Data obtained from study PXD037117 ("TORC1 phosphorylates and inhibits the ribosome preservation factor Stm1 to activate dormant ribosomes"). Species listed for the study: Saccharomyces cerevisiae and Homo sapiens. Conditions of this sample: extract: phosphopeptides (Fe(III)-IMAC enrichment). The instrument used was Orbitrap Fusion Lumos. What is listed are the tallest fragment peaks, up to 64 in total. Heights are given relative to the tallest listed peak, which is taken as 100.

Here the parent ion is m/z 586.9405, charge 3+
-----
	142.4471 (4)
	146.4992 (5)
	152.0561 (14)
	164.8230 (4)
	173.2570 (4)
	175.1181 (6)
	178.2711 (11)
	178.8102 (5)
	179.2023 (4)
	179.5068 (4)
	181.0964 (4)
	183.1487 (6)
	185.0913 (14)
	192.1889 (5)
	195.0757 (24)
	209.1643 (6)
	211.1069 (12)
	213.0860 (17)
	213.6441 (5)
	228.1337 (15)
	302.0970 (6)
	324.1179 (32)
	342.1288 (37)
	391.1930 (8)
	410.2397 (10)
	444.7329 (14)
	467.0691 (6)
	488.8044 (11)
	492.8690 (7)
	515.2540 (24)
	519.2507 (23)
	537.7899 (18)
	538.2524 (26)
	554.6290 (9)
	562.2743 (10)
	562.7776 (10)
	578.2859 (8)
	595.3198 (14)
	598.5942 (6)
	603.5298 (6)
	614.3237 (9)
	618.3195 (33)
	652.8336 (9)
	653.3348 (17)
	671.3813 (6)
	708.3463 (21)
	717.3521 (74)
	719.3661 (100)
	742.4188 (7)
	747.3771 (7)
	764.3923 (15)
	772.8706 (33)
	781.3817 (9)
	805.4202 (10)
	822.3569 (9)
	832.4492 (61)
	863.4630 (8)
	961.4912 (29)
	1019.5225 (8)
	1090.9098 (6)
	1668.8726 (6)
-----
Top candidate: VQEDGLGGYKVAAES(ph)R
Est. probability: 99%
Alternative assignments: -
Elemental formula: C71H116N21O29P
Mass error: +0.6 ppm
Precursor neutral mass: 1757.800 Da
Order not fixed by the main ion series: V1-Q2, E3-E14
Fragment matches:
- 175.1181: y1
- 211.1069: b2-NH3
- 228.1337: b2
- 302.0970: internal EDG
- 324.1179: y2-H2O
- 342.1288: y2
- 391.1930: internal LGGY
- 515.2540: y5-H3PO4
- 595.3198: y12-H3PO4²⁺
- 614.3237: y6-H3PO4
- 652.8336: y13-H3PO4²⁺
- 717.3521: y14-H3PO4²⁺
- 742.4188: y7-H3PO4
- 781.3817: y15-H3PO4²⁺
- 822.3569: y7-H2O
- 1019.5225: y10-H3PO4